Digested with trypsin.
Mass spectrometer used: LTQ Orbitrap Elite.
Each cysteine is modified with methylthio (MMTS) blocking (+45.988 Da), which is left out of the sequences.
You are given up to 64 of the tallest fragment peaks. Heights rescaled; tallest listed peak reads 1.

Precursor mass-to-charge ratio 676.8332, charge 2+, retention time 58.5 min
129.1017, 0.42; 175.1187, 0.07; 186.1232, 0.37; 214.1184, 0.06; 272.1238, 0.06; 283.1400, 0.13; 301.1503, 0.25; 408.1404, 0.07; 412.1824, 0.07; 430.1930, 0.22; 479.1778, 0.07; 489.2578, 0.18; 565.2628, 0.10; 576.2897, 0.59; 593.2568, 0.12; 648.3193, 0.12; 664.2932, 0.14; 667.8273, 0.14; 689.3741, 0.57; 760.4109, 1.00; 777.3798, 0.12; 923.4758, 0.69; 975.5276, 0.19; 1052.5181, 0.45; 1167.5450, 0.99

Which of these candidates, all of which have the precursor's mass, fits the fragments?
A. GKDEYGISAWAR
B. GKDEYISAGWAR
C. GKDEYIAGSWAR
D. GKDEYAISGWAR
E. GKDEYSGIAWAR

Pick D, GKDEYAISGWAR. Matched b and y ions: 10 for A, 11 for B, 12 for C, 15 for D and 10 for E.

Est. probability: 99%
Peak annotations: y7 = 760.4109, y10 = 1167.5450, y8 = 923.4758, y5 = 576.2897, y6 = 689.3741, y9 = 1052.5181, b2 = 186.1232, b3 = 301.1503, b4 = 430.1930, y4 = 489.2578, b6 = 664.2932, parent-H2O++ = 667.8273, b3-H2O = 283.1400, b5 = 593.2568, y11++ = 648.3193, b7 = 777.3798, a5 = 565.2628, y1 = 175.1187, internal DEYA = 479.1778, b4-H2O = 412.1824, internal DEY = 408.1404